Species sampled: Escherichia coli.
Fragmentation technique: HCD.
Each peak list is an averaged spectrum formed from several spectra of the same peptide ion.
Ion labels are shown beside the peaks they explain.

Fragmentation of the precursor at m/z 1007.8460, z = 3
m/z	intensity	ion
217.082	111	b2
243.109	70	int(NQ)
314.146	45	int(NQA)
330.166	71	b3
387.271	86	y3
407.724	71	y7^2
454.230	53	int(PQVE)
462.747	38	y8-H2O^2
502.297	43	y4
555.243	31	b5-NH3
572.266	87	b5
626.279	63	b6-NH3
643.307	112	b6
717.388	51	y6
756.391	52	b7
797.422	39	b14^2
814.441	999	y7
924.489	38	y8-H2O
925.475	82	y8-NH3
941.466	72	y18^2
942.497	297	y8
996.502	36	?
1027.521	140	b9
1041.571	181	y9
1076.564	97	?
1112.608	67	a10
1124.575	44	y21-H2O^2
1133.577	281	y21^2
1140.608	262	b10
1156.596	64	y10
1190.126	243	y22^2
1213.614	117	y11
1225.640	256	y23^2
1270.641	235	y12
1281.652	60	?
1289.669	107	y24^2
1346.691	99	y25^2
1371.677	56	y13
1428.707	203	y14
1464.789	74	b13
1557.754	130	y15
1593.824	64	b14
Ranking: {"TDINQALN[Deamidated]RLPQVEGTGGDVQPSQDLVR": 0.99}
Modifications: deamidation on N8
Formula: C126H209N39O47
Matched intensity: 96%
Cleavages seen: 20 of 27
From protein: Chaperone protein ClpB (clpB, P63284)
Protein positions: 62-89
Residues the ladder does not order: T1-D2, N8-R9, P11-V13, S23-Q24, L26-R28